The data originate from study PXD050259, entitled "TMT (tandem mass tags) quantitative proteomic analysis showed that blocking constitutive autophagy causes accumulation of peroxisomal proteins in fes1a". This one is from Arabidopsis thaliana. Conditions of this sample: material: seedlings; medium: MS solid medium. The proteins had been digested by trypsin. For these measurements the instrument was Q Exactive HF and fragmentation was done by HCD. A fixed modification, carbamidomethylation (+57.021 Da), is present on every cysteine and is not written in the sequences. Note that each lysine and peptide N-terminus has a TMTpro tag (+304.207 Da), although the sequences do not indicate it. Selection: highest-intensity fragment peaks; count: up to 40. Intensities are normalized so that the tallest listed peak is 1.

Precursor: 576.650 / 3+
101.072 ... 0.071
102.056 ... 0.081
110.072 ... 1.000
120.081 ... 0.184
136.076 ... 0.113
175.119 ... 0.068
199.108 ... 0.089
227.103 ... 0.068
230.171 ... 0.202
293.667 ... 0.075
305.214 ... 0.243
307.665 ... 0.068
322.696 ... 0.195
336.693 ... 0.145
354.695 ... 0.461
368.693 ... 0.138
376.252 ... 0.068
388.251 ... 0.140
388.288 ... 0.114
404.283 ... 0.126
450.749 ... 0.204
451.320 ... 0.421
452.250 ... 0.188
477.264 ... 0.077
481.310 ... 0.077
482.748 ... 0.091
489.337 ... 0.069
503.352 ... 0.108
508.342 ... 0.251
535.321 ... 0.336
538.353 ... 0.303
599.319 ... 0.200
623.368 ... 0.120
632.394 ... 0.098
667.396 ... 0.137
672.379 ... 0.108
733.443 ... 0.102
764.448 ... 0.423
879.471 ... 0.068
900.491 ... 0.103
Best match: M[Oxidation]FHLDPESK - confident, 99%
Molecular formula: C65[13C]14H124N14[15N]4O22S | Matched intensity: 59% | Backbone bonds with an ion: 8 of 8 | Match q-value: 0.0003 | Measured neutral mass: 1726.928 Da | Order taken from the database: none
Ions assigned: y1 451.320, y2 538.353, y3 667.396, y4 764.448, y5 879.471, b1 452.250, b2 599.319, b3(2+) 368.693, b5(2+) 482.748, b2-64 535.321, b3-64 672.379, b5-64 900.491, int(PE-28) 199.108, int(PE) 227.103, imm. E 102.056, imm. H 110.072, imm. F 120.081, tag ion 305.214